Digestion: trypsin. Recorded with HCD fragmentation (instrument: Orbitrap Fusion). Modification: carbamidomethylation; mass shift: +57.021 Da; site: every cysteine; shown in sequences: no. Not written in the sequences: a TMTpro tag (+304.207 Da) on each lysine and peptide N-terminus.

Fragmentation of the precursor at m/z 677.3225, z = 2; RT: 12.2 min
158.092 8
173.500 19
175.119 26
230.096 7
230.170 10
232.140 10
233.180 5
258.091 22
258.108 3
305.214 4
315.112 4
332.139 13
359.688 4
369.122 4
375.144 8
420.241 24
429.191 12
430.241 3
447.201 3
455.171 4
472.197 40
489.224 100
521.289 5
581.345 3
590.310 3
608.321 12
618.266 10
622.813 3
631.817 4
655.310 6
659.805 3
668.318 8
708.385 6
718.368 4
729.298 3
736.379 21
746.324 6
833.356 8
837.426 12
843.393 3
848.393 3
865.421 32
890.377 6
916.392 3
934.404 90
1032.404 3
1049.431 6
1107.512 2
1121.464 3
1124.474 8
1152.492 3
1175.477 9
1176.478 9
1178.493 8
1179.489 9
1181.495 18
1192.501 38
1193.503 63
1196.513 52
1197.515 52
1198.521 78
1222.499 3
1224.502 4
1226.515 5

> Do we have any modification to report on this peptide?
Modifications to report: none.

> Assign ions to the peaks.
y(4) 489.224
y(8) 934.404
y(4)-NH3 472.197
b(5) 865.421
y(1) 175.119
b(1) 420.241
PC internal 258.091
b(4) 736.379
a(5) 837.426
b(3) 608.321
y(5) 618.266
y(2) 232.140
y(3)-NH3 375.144
y(1)-NH3 158.092
y(7) 833.356
precursor-H2O^2+ 668.318
PC-CO internal 230.096
a(4) 708.385
y(6) 746.324
b(2) 521.289
PCG internal 315.112
intact tag 305.214
b(4)-H2O 718.368
y(8)-H2O 916.392
y(6)-NH3 729.298
b(3)-H2O 590.310
QE internal 258.108
b(5)-NH3 848.393

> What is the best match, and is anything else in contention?
  DTSQEPCGR: firm

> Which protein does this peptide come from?
Ankyrin-3 (Ank3, O70511), residues 1411 to 1419.

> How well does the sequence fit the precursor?
By calculation the m/z is 677.3230, which means an error of -0.8 ppm.

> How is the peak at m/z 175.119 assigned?
Assignment for m/z 175.119: y(1), i.e. the last residue (R), charge 1+.

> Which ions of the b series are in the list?
b1, b2, b3, b4 and b5.